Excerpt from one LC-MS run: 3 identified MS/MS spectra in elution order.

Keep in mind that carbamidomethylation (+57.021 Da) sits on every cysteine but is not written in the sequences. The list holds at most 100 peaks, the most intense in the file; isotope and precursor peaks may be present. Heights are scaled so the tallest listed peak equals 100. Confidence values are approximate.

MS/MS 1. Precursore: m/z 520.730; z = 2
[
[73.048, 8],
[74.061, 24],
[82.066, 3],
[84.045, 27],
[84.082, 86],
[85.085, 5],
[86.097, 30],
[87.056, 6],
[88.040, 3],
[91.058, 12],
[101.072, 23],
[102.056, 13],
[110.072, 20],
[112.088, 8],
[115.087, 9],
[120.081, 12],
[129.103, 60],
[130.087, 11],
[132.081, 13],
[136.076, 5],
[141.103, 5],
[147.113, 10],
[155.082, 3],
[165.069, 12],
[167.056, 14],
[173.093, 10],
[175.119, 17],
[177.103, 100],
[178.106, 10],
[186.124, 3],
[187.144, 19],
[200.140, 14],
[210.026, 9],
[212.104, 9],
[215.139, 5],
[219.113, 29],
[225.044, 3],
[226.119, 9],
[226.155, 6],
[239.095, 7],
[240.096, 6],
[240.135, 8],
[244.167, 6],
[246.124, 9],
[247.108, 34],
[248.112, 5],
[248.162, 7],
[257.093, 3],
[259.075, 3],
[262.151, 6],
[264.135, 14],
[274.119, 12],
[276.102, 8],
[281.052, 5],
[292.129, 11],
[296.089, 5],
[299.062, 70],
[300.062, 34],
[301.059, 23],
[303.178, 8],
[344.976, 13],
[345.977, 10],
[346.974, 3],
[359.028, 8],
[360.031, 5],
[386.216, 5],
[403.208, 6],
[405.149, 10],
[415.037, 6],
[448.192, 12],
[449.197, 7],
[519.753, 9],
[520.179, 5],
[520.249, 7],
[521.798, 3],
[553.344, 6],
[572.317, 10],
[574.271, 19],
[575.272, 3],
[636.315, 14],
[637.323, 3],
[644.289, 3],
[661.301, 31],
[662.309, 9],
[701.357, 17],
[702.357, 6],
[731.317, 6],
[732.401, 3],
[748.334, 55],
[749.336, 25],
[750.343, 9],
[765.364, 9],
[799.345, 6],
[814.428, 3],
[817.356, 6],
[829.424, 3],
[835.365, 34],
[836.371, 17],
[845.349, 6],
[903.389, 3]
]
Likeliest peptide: M[+15.9949]QESVM[+15.9949]QR (probable)
Formula: C39H69N13O16S2
Monoisotopic mass: 1039.4427 Da
What each peak is: Imm-E-H2O (84.045); Imm-Q (101.072); Imm-E (102.056); Imm-R-NH3 (112.088); y1 (175.119); b2-CH4SO (212.104); b2-NH3 (259.075); b2 (276.102); y2 (303.178); y3-CH4SO (386.216); b3 (405.149); y5-CH4SO (572.317); y5 (636.315); y5 isotope (637.323); y6-CH4SO (701.357); y6-CH4SO isotope (702.357); y6-NH3 (748.334); y6-NH3 isotope (749.336); y6-NH3 2nd isotope (750.343); y6 (765.364); y7-CH4SO (829.424)

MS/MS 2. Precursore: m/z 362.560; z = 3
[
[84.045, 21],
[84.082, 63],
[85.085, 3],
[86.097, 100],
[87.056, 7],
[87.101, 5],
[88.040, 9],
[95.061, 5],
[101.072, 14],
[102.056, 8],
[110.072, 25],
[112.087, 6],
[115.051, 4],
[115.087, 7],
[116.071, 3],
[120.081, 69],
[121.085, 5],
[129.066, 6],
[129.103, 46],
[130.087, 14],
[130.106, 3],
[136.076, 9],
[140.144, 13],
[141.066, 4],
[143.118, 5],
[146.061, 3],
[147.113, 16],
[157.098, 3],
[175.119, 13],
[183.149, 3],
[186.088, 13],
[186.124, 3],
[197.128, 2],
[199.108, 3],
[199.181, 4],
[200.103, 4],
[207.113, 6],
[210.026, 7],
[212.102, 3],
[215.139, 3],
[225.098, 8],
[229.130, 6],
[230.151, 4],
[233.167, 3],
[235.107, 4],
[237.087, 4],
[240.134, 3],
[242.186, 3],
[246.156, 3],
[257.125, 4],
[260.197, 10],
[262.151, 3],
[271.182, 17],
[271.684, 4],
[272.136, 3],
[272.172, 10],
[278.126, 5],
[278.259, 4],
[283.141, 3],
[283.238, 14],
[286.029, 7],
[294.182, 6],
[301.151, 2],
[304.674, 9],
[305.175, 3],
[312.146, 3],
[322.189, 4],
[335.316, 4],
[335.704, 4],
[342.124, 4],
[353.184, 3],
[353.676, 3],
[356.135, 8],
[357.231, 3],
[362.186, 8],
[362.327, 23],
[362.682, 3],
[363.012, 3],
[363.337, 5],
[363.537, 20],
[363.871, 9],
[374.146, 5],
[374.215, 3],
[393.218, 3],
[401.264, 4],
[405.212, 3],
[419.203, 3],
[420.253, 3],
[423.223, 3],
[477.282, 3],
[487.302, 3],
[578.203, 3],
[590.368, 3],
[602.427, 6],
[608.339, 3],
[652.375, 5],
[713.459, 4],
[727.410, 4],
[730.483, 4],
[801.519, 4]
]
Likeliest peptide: VGGAAQTKIIK (secure)
Formula: C48H88N14O14
Monoisotopic mass: 1084.6604 Da
What each peak is: Imm-Q-NH3 (84.045); Imm-K-NH3 (84.082); Imm-K-NH3 isotope (85.085); Imm-L/I (86.097); Imm-L/I isotope (87.101); Imm-Q (101.072); a2 (129.103); y1-NH3 (130.087); a2 isotope (130.106); y1 (147.113); b2 (157.098); int. GGA (186.088); a3 (186.124); int. GAA (200.103); y2-H2O (242.186); int. GGAA (257.125); y2 (260.197); int. AQT-H2O (283.141); int. AQT (301.151); y6-NH3^2+ (357.231); y7^2+ (401.264); y5 (602.427); y6-NH3 (713.459); y6 (730.483); y7 (801.519)

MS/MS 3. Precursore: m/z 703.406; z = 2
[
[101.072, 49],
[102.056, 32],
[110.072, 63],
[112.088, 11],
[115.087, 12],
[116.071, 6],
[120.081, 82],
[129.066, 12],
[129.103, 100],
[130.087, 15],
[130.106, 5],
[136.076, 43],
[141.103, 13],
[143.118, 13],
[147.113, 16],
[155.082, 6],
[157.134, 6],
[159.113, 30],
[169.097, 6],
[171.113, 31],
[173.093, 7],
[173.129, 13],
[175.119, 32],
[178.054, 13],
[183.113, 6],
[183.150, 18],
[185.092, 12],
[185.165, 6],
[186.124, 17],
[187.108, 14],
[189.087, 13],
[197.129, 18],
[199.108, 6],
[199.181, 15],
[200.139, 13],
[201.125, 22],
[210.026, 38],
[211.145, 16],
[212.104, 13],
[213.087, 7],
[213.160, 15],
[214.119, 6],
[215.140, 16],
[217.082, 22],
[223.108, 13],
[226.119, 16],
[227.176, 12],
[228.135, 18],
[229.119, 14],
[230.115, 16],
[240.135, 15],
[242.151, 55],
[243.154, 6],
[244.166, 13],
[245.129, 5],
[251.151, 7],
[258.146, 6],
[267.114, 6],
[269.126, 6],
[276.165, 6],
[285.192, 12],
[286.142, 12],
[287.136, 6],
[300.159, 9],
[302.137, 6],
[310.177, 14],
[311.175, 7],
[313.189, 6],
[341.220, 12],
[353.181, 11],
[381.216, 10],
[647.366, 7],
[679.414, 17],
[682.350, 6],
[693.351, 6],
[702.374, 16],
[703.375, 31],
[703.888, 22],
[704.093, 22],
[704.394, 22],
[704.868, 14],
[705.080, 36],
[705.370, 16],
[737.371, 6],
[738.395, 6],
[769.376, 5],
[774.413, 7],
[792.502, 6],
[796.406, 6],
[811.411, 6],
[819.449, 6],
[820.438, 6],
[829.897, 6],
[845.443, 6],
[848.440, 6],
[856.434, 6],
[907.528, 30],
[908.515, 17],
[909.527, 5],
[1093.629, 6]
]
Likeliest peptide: LGAASVDLGKLAYK (secure)
Formula: C64H108N16O19
Monoisotopic mass: 1404.7977 Da
What each peak is: y1-H2O (129.103); y1-NH3 (130.087); y1-H2O isotope (130.106); Imm-Y (136.076); a2 (143.118); y1 (147.113); b2 (171.113); b3 (242.151); b3 isotope (243.154); a4 (285.192); y2 (310.177); b4 (313.189); y3 (381.216); y6 (679.414); y7 (792.502); y8 (907.528); y10 (1093.629)

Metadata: The digesting enzyme was trypsin. Instrument: Q Exactive HF (fragmentation by HCD).